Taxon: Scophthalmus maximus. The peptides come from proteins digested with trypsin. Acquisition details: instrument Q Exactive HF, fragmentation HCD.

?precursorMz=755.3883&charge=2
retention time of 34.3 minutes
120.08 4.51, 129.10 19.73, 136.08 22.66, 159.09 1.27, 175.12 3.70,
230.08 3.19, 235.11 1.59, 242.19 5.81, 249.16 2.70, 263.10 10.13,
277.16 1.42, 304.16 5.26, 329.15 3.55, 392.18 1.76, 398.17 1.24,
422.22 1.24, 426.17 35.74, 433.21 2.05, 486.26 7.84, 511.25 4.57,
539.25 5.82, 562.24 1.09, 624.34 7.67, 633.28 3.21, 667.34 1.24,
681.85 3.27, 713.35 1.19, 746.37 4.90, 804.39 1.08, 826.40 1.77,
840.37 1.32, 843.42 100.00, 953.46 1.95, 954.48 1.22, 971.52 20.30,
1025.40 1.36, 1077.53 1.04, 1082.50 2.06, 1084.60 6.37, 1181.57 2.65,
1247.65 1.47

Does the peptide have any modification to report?
The answer is no.

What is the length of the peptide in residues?
Number of residues: 12.

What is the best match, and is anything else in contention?
  FDYLKPIAEEER (probable)

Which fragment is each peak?
120.08 imm F, 136.08 imm Y, 175.12 y1, 235.11 a2, 242.19 internal LK, 249.16 internal YL-CO, 263.10 b2, 277.16 internal YL, 304.16 y2, 392.18 internal DYL, 398.17 a3, 422.22 y7++, 426.17 b3, 433.21 y3, 486.26 y8++, 511.25 a4, 539.25 b4, 562.24 y4, 624.34 y10++, 633.28 y5, 667.34 b5, 681.85 y11++, 746.37 y6, 826.40 y7-NH3, 843.42 y7, 971.52 y8, 1084.60 y9, 1247.65 y10
Likely interfering peptide: NDVVELTDSNFEK (2+), giving 230.08 b2, 329.15 b3, 840.37 y7, 953.46 y8, 1082.50 y9, 1181.57 y10